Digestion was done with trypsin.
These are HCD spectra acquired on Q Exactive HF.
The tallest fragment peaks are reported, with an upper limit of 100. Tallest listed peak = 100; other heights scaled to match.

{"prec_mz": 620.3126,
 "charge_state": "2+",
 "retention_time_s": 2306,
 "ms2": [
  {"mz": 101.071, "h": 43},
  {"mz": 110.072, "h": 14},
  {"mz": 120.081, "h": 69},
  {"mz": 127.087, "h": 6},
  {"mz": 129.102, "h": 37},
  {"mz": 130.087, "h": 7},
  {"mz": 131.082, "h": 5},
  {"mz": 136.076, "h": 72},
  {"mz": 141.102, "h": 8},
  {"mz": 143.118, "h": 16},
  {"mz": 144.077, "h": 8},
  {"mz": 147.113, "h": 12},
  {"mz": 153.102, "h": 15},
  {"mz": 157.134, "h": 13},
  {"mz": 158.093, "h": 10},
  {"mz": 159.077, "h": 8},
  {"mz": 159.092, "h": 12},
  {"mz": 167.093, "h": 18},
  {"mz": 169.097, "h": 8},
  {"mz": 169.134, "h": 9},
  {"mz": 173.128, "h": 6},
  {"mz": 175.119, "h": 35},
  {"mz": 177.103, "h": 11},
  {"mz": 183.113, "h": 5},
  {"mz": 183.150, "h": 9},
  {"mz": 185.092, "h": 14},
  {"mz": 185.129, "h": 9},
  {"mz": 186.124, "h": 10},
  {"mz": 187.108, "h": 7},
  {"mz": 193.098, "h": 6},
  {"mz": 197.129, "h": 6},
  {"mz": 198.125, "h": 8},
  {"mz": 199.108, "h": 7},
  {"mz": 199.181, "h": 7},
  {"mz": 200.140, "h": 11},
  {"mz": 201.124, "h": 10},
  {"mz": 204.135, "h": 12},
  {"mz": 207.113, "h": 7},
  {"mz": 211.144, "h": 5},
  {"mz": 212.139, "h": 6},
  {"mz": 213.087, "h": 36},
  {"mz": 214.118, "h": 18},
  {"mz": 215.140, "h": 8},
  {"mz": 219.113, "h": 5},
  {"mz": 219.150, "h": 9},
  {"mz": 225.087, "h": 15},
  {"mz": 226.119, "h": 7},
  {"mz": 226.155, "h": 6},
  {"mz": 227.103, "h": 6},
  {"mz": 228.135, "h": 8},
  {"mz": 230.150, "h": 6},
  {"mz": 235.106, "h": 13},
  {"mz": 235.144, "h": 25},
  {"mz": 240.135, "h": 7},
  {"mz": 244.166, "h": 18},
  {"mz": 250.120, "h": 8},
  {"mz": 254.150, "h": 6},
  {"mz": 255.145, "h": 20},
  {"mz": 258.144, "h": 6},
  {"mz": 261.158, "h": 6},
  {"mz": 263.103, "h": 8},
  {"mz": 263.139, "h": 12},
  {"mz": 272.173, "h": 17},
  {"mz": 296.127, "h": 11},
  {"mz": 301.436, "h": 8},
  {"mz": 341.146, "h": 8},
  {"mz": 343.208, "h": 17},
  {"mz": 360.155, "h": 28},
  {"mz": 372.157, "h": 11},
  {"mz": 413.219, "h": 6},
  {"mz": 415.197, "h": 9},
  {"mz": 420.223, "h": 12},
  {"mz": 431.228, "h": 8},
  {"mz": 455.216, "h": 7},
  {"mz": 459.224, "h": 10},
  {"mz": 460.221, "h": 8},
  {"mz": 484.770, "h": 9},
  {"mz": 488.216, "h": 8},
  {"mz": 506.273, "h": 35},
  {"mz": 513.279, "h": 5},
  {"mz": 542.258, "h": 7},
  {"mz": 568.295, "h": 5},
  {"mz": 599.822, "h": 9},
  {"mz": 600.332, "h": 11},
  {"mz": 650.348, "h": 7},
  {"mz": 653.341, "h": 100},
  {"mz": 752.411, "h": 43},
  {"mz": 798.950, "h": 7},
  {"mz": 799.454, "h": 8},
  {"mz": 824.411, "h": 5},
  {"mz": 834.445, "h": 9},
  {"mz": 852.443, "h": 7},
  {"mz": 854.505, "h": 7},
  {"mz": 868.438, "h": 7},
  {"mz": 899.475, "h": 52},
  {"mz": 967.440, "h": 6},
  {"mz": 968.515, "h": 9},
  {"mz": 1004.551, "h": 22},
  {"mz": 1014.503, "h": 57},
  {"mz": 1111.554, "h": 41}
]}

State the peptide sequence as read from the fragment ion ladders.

Precursor at m/z 620.3126 and 2+, hence neutral mass 1238.611 Da.

With water plus a proton (19.018) as the starting point, the y ladder from the C-terminus reads:
y1 175.119: +156.101 = R
y2 272.173: +97.054 = P
y3 343.208: +71.035 = A
y4 506.273: +163.065 = Y
y5 653.341: +147.068 = F
y6 752.411: +99.070 = V
y7 899.475: +147.064 = F
y8 1014.503: +115.028 = D
y9 1111.554: +97.051 = P
Delta mass, final y ion to intact peptide (MH+): 128.06 = A with the terminal +57.02

From the N-terminus, the b series, with one proton (1.007) as its origin:
b2 226.119: +225.112 = a gap that fits P + Q (order open)
b3 341.146: +115.027 = D
b4 488.216: +147.070 = F

The peptide in the match is (cam)-APDFVFYAPR, at 1238.608 Da by calculation.

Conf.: good
Assignments: y5 at 653.341, imm(Y) at 136.076, imm(F) at 120.081, y8 at 1014.503, y7 at 899.475, y6 at 752.411, a1 at 101.071, y9 at 1111.554, int. PD at 213.087, y4 at 506.273, y1 at 175.119, int. PDF at 360.155, y2-NH3 at 255.145, y3 at 343.208, y2 at 272.173, int. PD-CO at 185.092, int. YA at 235.106, int. PDFV at 459.224, y1-NH3 at 158.093, a4 at 460.221, a2 at 198.125, b4 at 488.216, int. AP at 169.097, b3 at 341.146, int. AP-CO at 141.102, int. DF at 263.103, b2 at 226.119, int. YA-CO at 207.113